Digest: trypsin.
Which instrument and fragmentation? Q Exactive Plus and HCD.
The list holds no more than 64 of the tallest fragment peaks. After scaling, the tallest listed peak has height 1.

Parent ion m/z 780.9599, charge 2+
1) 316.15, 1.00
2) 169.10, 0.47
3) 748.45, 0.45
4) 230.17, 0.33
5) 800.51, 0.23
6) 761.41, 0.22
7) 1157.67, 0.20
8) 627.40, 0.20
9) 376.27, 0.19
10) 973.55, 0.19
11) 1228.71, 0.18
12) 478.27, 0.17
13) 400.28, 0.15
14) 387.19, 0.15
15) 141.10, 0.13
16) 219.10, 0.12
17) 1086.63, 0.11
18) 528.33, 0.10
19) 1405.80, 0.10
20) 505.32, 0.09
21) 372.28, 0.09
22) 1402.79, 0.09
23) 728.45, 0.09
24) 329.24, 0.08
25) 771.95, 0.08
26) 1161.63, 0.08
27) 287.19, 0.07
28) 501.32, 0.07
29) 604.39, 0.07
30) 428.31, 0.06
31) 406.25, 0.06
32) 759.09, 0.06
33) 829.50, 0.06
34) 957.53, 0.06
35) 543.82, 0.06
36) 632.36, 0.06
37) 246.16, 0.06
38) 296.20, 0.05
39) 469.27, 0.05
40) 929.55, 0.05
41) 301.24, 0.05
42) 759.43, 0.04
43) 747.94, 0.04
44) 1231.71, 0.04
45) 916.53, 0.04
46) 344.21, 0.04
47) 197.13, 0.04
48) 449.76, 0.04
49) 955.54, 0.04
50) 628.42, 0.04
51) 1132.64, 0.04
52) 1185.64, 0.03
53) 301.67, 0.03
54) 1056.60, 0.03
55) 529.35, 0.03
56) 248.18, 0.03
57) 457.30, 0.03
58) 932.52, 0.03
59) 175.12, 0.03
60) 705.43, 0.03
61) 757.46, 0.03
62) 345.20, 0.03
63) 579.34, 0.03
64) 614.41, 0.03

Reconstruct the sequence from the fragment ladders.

Precursor (2+) at m/z 780.9599: neutral mass 1559.905 Da.

y series, reading in from the C-terminus, initial value water plus a proton (19.018):
y1 376.27: +357.25 = K(+229.16)
y2 505.32: +129.05 = E
y3 604.39: +99.07 = V
y5 800.51: +196.12 = perhaps P + V (order unknown)
y6 929.55: +129.04 = E
y8 1161.63: +232.08 = perhaps M + T (order unknown)
Last y -> MH+ (whole peptide): 399.28 = perhaps A + V, or G + L/I, after taking off the terminal +229.16 (order unknown)

b ladder (N-terminus first), start = proton (1.007):
b1 287.19: +286.18 = G with the terminal +229.16
b2 400.28: +113.09 = L/I
b3 501.32: +101.04 = T
b4 632.36: +131.04 = M
b5 761.41: +129.05 = E
b7 957.53: +196.12 = perhaps P + V (order unknown)
b8 1056.60: +99.07 = V
b9 1185.64: +129.04 = E
From the last b ion to the whole peptide (MH+ - H2O): 357.26 = K(+229.16)

Result: [+229.1629]-GLTME<196.12>VEK[+229.1629], incomplete where a mass is shown. Each L may be isoleucine.

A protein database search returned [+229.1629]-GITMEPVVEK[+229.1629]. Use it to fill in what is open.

The gap of 196.12 is PV, calculated 196.121.
Calculated mass 1559.900 Da; observed 1559.905 Da.

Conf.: confident
Identified fragments: cleaved tag at 230.17; b1 at 287.19; int(PVV) at 296.20; a2 at 372.28; y1 at 376.27; b2 at 400.28; b3 at 501.32; y2 at 505.32; y3 at 604.39; b4 at 632.36; b5 at 761.41; parent-18^2 at 771.95; y5 at 800.51; y6 at 929.55; b7 at 957.53; b8 at 1056.60; y8 at 1161.63; b9 at 1185.64
Apparently also in the isolation window: [+229.1629]-VVTVEAELNK[+229.1629], 2+, precursor 780.47. Ions: b2 at 428.31; b5 at 757.46; y6 at 932.52; y8 at 1132.64; y9 at 1231.71